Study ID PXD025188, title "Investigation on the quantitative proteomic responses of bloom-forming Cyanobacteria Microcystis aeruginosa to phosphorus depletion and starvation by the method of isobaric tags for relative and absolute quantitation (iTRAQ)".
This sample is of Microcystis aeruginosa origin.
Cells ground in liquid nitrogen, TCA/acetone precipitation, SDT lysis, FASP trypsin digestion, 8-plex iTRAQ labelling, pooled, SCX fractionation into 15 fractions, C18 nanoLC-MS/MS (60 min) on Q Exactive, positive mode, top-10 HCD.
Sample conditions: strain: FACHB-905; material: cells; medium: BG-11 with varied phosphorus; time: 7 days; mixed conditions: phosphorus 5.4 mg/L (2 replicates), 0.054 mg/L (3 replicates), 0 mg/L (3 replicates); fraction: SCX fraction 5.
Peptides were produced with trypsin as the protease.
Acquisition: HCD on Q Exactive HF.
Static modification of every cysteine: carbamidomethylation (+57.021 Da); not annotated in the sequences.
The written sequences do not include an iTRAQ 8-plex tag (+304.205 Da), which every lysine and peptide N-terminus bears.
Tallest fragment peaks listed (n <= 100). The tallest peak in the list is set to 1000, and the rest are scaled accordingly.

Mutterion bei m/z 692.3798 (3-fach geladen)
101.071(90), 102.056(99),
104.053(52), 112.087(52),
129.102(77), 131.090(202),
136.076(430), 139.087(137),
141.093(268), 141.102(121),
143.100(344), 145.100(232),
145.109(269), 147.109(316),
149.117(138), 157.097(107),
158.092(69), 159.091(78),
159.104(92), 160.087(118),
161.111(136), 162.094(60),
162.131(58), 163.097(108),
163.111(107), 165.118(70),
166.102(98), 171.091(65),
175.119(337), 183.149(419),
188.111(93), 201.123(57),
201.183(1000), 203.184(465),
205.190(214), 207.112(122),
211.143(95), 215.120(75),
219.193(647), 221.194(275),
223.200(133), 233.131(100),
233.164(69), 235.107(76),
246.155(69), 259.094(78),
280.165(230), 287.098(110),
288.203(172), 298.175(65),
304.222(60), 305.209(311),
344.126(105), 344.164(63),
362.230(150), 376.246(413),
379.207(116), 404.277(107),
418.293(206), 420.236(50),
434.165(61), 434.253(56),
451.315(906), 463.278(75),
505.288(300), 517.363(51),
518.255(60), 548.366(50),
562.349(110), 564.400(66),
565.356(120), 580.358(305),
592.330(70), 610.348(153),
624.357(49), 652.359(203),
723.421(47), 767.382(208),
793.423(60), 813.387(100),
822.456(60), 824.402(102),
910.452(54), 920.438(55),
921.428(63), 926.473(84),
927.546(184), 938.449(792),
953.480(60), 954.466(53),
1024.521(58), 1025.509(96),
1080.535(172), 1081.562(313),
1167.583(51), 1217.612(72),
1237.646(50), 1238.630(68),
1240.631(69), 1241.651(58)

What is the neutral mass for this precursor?
A neutral mass of 2074.118 Da follows from (m/z − 1.00728) × 3.

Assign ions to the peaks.
102.06 imm. E, 280.17 PLS-H2O internal, 287.10 DGN internal, 298.18 PLS internal, 305.21 tag ion, 376.25 b1, 434.17 FDGN internal, 451.32 y1, 505.29 b2, 562.35 y2-H2O, 580.36 y2, 624.36 a3, 652.36 b3, 767.38 b4, 824.40 b5, 910.45 a6, 920.44 b6-H2O, 921.43 b6-NH3, 927.55 y5, 938.45 b6, 1217.61 b9-H2O

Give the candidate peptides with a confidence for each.
1) AEFDGNPLSFLEK	almost certain

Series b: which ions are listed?
b1, b2, b3, b4, b5 and b6.

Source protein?
Mg-protoporphyrin IX chelatase (chlI, B0JVW7), residues 234 to 246.